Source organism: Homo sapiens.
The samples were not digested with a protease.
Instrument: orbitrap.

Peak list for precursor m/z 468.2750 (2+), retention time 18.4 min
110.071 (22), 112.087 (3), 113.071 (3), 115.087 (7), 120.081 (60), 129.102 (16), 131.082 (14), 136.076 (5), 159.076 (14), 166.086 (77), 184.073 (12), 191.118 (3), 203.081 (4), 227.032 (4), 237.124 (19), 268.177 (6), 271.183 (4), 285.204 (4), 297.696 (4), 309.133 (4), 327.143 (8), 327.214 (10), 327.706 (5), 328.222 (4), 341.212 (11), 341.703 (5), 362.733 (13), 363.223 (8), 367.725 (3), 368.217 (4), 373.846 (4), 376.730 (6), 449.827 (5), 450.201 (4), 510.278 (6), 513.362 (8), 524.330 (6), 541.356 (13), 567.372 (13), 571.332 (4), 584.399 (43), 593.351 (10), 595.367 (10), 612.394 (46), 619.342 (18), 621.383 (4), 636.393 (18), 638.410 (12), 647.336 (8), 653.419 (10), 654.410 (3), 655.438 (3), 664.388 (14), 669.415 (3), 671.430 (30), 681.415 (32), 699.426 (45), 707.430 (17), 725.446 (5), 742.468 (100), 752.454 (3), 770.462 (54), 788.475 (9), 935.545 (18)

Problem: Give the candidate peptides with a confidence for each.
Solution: KRKGAASAF
Match confidence: 99%
Alternative assignments: none in contention

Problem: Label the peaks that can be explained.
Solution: imm(R-NH3) at 112.09, imm(F) at 120.08, internal-AS-CO at 131.08, internal-AS at 159.08, y1 at 166.09, y2 at 237.12, b2-NH3 at 268.18, b5++ at 271.18, b2 at 285.20, b6-H2O++ at 297.70, b7-H2O++ at 341.21, b7-NH3++ at 341.70, b8-H2O++ at 376.73, a5 at 513.36, b5-NH3 at 524.33, b5 at 541.36, a6 at 584.40, b6-NH3 at 595.37, b6 at 612.39, a7 at 671.43, b7-H2O at 681.42, b7 at 699.43, a8 at 742.47, b8-H2O at 752.45, b8 at 770.46, p at 935.55

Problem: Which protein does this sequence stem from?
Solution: Rho GTPase-activating protein 31 (ARHGAP31, Q2M1Z3), residues 11 to 19.

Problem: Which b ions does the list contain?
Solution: b2, b5, b6, b7 and b8.

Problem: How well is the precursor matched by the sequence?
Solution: We calculate m/z 468.2747, so the error is +0.6 ppm.